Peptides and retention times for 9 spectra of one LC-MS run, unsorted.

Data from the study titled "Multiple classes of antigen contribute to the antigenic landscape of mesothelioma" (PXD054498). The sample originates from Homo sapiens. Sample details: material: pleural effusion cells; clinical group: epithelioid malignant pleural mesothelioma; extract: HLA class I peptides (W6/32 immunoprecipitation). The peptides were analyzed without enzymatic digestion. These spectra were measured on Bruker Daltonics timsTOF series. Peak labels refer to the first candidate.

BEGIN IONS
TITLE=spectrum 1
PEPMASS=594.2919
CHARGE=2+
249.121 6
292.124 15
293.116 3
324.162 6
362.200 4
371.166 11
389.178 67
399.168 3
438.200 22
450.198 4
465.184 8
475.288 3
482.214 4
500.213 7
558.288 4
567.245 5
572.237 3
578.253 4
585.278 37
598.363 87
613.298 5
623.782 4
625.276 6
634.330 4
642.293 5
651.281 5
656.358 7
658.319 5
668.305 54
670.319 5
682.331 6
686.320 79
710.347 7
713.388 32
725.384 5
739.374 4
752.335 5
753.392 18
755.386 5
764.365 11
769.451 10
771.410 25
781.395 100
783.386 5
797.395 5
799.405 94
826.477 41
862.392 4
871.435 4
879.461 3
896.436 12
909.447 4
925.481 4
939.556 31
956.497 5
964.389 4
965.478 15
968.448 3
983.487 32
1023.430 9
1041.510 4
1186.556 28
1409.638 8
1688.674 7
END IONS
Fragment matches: y2 (292.124), y3 (389.178), b3 (324.162), b4 (438.200), b5 (585.278), b6 (686.320), b7 (799.405), b8 (896.436), b9 (983.487), y3-H2O (371.166), b6-H2O (668.305), b7-H2O (781.395), b9-H2O (965.478), a6 (658.319), a7 (771.410), int. FT (249.121), int. FTL (362.200), int. HNF (399.168), int. HNFT (500.213)
What it could be: {"SVHNFTLPSW": "near certain"}
RT (min): 43.3

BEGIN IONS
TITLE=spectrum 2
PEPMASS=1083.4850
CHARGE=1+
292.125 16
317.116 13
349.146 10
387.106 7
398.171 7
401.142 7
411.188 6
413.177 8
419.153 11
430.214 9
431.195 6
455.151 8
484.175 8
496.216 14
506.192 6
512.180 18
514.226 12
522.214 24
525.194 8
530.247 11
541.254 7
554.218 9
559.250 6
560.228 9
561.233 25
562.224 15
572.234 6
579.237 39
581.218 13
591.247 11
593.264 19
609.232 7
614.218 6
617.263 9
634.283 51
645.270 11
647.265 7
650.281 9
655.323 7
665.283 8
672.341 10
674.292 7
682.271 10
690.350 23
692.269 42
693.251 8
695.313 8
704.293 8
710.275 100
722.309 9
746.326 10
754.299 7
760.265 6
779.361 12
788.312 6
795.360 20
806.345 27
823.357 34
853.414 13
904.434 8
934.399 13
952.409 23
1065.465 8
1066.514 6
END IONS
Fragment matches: y6 (690.350), y7 (853.414), b4 (522.214), b5 (579.237), b6 (710.275), b7 (823.357), b8 (952.409), y6-H2O (672.341), b5-H2O (561.233), b5-NH3 (562.224), b6-H2O (692.269), b6-NH3 (693.251), b7-NH3 (806.345), b8-H2O (934.399), a7 (795.360), p-H2O (1065.465), int. YQ (292.125), int. YQG (349.146), int. QGMI (430.214), int. GMIE (431.195)
What it could be: {"TEYQGMIEI": "near certain"}
RT (min): 40.4

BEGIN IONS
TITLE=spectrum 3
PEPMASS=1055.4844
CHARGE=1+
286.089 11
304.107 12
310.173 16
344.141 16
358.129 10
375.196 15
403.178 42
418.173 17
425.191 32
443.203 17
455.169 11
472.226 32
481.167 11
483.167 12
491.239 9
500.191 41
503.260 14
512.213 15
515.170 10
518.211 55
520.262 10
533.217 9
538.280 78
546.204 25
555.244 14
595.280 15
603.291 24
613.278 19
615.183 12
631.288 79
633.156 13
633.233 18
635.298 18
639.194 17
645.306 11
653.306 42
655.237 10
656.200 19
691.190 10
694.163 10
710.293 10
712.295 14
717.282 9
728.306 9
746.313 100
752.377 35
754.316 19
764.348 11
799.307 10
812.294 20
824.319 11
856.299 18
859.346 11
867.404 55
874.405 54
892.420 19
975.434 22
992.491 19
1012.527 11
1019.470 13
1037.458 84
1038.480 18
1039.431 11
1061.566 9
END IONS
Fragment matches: y2 (310.173), y4 (538.280), y5 (653.306), y6 (752.377), y7 (867.404), b3 (304.107), b4 (403.178), b5 (518.211), b6 (631.288), b7 (746.313), b8 (874.405), y5-H2O (635.298), b5-H2O (500.191), b6-H2O (613.278), b7-H2O (728.306), a6 (603.291), p-H2O (1037.458), int. DLD (344.141), int. DVDL (443.203)
What it could be: {"TSDVDLDKY": "near certain"}
RT (min): 16.4

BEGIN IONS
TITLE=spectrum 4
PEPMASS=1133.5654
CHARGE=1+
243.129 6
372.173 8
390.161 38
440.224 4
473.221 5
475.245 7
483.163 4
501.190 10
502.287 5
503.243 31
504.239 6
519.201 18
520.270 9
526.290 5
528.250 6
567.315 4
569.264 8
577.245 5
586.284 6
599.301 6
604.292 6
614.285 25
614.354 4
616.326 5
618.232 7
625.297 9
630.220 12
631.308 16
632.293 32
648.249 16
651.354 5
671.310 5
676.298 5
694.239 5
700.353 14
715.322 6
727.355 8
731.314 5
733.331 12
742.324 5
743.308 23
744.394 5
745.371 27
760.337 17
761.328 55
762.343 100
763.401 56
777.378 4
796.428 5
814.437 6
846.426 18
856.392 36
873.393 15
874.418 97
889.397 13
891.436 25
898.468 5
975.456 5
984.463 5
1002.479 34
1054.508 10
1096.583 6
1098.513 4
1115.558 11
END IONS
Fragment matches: y4 (502.287), y7 (891.436), b2 (243.129), b3 (372.173), b5 (632.293), b6 (761.328), b7 (874.418), b8 (1002.479), y6-H2O (744.394), y6-NH3 (745.371), b5-H2O (614.285), b6-H2O (743.308), b7-H2O (856.392), b8-H2O (984.463), a5 (604.292), a6 (733.331), a7 (846.426), p-H2O (1115.558), int. EPY (390.161), int. PYEI (503.243), int. EEPY (519.201), int. PYEIQ (631.308), int. PYEI 13C (504.239)
What it could be: {"LEEPYEIQL": "near certain"}
RT (min): 45.6

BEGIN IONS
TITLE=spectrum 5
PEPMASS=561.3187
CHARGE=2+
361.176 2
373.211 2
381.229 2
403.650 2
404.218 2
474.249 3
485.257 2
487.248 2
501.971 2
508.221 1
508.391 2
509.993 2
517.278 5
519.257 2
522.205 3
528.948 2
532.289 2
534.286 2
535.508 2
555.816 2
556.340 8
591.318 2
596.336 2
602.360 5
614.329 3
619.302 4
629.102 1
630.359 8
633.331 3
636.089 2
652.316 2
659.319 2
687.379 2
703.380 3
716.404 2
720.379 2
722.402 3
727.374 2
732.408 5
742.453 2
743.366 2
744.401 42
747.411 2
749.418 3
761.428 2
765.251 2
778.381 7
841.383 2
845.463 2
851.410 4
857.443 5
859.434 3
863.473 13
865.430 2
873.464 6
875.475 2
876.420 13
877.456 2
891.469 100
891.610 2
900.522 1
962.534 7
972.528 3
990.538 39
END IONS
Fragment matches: y8 (749.418), b5 (517.278), b6 (630.359), b7 (687.379), b8 (744.401), b9 (891.469), b10 (990.538), b8-NH3 (727.374), b9-H2O (873.464), b10-H2O (972.528), a6 (602.360), a8 (716.404), a9 (863.473), a10 (962.534)
What it could be: {"KMLSGIGGFVL": "near certain"}
RT (min): 52.4

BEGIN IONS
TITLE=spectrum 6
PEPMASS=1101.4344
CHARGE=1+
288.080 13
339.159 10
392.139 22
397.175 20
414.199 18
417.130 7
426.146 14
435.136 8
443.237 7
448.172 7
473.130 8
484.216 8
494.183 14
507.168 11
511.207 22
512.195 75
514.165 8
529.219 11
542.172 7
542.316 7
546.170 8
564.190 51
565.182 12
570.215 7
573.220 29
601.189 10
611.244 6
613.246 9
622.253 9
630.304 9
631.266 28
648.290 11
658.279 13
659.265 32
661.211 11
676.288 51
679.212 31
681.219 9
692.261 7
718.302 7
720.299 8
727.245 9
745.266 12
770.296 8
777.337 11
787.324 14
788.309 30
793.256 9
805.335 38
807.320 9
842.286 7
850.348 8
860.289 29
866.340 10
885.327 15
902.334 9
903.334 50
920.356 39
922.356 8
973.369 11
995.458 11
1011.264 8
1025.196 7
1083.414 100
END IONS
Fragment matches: y3 (426.146), y4 (573.220), y6 (745.266), y7 (860.289), y8 (973.369), b4 (414.199), b5 (529.219), b6 (676.288), b7 (805.335), b8 (920.356), y6-H2O (727.245), y7-H2O (842.286), b4-NH3 (397.175), b5-H2O (511.207), b5-NH3 (512.195), b6-H2O (658.279), b6-NH3 (659.265), b7-H2O (787.324), b7-NH3 (788.309), b8-H2O (902.334), b8-NH3 (903.334), a6 (648.290), a7 (777.337), p-H2O (1083.414), int. DGD (288.080), int. DFE (392.139), int. DFED (507.168)
What it could be: {"QIDGDFEDY": "near certain"}
RT (min): 26.3

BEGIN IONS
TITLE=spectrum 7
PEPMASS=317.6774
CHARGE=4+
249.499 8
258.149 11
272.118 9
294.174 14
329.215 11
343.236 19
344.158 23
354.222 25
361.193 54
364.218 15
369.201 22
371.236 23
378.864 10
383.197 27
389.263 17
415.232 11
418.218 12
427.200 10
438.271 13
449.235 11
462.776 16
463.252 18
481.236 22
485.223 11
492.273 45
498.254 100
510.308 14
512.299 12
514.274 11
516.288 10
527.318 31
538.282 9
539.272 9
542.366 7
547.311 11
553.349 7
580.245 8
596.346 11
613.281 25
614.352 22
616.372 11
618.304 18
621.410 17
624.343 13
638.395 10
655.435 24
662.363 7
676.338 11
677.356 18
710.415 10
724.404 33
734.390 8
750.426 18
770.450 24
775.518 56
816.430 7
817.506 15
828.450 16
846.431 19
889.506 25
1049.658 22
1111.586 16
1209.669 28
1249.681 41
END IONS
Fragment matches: y2 (361.193), y3 (498.254), y4 (613.281), y6++ (449.235), y8 (1111.586), b2 (258.149), b3 (371.236), b4 (527.318), b5 (655.435), b6 (770.450), y2-NH3 (344.158), y3-NH3 (481.236), y8-H2O++ (547.311), b3-NH3 (354.222), b4-NH3 (510.308), b5-NH3 (638.395), b7-H2O (889.506), a3 (343.236)
What it could be: {"RTLRKDHRW": "very likely"}
RT (min): 8.0

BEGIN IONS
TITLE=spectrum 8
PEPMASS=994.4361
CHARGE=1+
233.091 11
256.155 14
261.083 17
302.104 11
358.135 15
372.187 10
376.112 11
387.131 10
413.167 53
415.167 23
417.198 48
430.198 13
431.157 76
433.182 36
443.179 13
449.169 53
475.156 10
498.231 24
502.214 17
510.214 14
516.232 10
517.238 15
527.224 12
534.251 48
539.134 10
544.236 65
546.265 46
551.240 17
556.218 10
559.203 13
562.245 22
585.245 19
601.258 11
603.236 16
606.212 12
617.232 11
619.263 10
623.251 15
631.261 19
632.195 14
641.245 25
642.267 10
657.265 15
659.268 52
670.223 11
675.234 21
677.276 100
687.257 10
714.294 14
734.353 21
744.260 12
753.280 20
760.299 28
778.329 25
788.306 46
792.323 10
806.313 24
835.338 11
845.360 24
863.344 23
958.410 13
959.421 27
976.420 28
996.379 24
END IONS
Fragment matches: y4 (433.182), y5 (546.265), y7 (734.353), b2 (261.083), b4 (449.169), b5 (562.245), b6 (677.276), b7 (806.313), b8 (863.344), y4-H2O (415.167), b4-H2O (431.157), b5-H2O (544.236), b6-H2O (659.268), b7-H2O (788.306), b8-H2O (845.360), a2 (233.091), a5 (534.251), a7 (778.329), a8 (835.338), p-H2O (976.420), int. TSID (417.198)
What it could be: {"METSIDEGL": "near certain"}
RT (min): 26.8

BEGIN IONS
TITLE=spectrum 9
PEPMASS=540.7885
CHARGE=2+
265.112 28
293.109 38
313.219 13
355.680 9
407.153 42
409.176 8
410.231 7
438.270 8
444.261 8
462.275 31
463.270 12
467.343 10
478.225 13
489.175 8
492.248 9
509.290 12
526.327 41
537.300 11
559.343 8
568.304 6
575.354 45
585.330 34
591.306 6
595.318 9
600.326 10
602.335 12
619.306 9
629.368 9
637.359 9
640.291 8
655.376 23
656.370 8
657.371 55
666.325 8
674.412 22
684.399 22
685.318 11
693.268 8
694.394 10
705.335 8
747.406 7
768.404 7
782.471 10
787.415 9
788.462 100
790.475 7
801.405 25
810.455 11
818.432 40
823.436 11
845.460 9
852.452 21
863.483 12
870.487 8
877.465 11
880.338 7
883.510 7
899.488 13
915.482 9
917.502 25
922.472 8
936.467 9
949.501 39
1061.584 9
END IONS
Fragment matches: y4 (462.275), y5 (575.354), y6 (674.412), y7 (788.462), y8 (917.502), b2 (293.109), b3 (407.153), b5 (619.306), b6 (747.406), b7 (818.432), y4-H2O (444.261), y8-H2O (899.488), b7-NH3 (801.405), a2 (265.112), a5 (591.306), int. IKA (313.219), y4 13C (463.270)
What it could be: {"YENVIKAML": "near certain"}
RT (min): 40.4